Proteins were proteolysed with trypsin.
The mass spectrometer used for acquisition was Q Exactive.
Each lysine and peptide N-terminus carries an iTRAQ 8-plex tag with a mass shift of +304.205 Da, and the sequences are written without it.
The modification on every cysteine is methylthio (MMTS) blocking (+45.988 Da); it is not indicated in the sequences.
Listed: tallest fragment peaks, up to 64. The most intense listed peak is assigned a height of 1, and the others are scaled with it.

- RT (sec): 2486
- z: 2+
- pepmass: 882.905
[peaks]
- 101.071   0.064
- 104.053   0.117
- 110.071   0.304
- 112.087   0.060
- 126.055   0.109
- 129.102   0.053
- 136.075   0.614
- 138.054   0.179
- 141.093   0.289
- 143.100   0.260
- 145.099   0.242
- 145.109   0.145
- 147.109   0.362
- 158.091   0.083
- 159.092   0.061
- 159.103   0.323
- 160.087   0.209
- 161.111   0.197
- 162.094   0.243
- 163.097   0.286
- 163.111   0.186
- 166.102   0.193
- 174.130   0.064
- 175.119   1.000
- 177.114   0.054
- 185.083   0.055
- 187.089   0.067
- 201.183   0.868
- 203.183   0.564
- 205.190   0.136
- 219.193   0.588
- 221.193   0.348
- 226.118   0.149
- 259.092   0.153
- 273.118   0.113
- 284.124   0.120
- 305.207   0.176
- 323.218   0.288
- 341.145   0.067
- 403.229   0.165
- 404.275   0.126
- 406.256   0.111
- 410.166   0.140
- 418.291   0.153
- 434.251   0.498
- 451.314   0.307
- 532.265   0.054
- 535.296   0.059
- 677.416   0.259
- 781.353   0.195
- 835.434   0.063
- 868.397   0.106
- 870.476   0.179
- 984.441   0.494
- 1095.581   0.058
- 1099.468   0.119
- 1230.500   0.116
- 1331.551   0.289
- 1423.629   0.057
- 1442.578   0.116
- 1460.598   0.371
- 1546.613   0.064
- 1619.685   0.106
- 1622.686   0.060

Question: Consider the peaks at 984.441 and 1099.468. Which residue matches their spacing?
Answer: The distance between the peaks is 115.027, which fits the residue mass of aspartate (D), 115.027.

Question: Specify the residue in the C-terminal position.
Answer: Residue: arginine (R).

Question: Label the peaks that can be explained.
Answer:
m/z 175.119: y1
m/z 403.229: y3
m/z 532.265: y4
m/z 984.441: y8
m/z 1099.468: y9
m/z 1230.500: y10
m/z 1331.551: y11
m/z 434.251: b1
m/z 535.296: b2
m/z 781.353: b4
m/z 868.397: b5
m/z 158.091: y1-17
m/z 273.118: y2-17
m/z 406.256: a1
m/z 104.053: M immonium
m/z 112.087: R-17 immonium

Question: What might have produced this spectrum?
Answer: ETMDSMSFELDR (0.99)

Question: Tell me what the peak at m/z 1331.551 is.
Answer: The peak at m/z 1331.551 is the ion y11, which here means the last 11 residues (TMDSMSFELDR), charge 1+.

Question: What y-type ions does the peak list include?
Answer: y1, y3, y4, y8, y9, y10 and y11.